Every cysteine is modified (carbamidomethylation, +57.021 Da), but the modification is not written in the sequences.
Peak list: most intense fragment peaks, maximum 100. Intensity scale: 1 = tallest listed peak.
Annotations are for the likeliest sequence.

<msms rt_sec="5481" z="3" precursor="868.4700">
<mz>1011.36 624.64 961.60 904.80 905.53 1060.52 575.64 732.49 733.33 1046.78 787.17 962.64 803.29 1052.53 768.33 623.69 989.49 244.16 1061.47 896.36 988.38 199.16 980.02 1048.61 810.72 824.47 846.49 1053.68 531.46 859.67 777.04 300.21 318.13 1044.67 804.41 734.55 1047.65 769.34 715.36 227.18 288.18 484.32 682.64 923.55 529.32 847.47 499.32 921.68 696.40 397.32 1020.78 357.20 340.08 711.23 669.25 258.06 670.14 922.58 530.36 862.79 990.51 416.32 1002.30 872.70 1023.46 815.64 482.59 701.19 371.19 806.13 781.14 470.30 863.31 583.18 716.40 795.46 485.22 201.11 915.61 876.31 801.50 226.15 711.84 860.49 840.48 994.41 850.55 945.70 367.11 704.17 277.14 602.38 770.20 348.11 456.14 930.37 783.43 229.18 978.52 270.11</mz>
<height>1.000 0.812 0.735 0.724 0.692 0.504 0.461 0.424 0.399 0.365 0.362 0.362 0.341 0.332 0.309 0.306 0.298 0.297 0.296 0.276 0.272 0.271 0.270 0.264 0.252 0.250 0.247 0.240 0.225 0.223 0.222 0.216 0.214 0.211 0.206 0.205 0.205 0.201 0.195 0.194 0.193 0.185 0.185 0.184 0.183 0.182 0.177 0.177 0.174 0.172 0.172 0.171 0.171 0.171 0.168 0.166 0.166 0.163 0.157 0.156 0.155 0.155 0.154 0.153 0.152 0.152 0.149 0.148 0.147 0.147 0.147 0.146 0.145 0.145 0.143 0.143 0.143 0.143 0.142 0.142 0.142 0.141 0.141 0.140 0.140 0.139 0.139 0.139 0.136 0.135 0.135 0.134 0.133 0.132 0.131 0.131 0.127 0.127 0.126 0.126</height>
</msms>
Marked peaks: 732.49 -> y6, 904.80 -> y15^2+, 961.60 -> y16^2+ +L, 1011.36 -> y17^2+ +V, 1060.52 -> y18^2+ +V, 227.18 -> b2 +LL, 484.32 -> b4 +QE, 795.46 -> b7 +VVL, 199.16 -> a2
Call: LLQEVVLGMCYLHSLN[+0.9840]PPLLHR
Match confidence: favoured, 80%
Alternatives: none
Precursor neutral mass: 2602.388 Da

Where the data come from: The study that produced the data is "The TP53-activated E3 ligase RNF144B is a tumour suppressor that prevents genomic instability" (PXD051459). In terms of species, the sample is from Mus musculus. Recorded for this sample: material: oncogene-expressing (E1A, HRas G12V) mouse embryonic fibroblasts; genotype: control shRNA (Renilla); medium: DMEM with 10% FBS. Peptides were produced with trypsin as the protease. Spectra were recorded on Orbitrap Eclipse using HCD fragmentation. Fragment m/z values are accurate only to about 0.5.